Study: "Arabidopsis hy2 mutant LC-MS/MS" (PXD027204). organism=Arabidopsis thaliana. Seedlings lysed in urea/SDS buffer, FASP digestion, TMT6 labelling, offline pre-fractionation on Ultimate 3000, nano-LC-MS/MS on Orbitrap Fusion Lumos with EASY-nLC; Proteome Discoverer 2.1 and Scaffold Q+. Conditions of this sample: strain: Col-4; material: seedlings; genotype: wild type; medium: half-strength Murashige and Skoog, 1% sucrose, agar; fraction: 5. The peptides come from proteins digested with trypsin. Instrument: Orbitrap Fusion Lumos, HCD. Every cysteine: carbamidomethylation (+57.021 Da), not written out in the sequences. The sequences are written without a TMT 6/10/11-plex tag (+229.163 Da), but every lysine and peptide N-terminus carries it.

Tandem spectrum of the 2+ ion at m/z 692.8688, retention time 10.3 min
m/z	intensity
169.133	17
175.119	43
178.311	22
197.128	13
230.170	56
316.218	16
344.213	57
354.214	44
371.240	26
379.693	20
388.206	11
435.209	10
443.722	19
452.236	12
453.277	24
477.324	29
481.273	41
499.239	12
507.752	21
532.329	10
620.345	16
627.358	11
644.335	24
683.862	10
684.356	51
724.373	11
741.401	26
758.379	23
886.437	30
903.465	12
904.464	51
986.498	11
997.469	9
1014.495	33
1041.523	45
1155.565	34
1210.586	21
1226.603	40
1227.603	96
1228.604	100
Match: NHYNQQPVR (prob. 99%)
Formula: C57[13C]4H94N19[15N]O17 | Theoretical neutral mass: 1383.7210 Da | Cleavages seen: 7 of 8 | Stretches of unproven order: P7-V8
Annotation: {"175.119": "y1+", "371.240": "y3+", "627.358": "y5+", "741.401": "y6+", "904.464": "y7+", "1041.523": "y8+", "344.213": "b1+", "481.273": "b2+", "644.335": "b3+", "758.379": "b4+", "379.693": "b4++", "886.437": "b5+", "443.722": "b5++", "1014.495": "b6+", "507.752": "b6++", "354.214": "y3-NH3+", "724.373": "y6-NH3+", "435.209": "b5-NH3++", "997.469": "b6-NH3+", "499.239": "b6-NH3++", "316.218": "a1+", "453.277": "a2+", "986.498": "a6+", "683.862": "prec-H2O++", "684.356": "prec-NH3++", "169.133": "internal-PV-CO", "197.128": "internal-PV", "230.170": "whole tag"}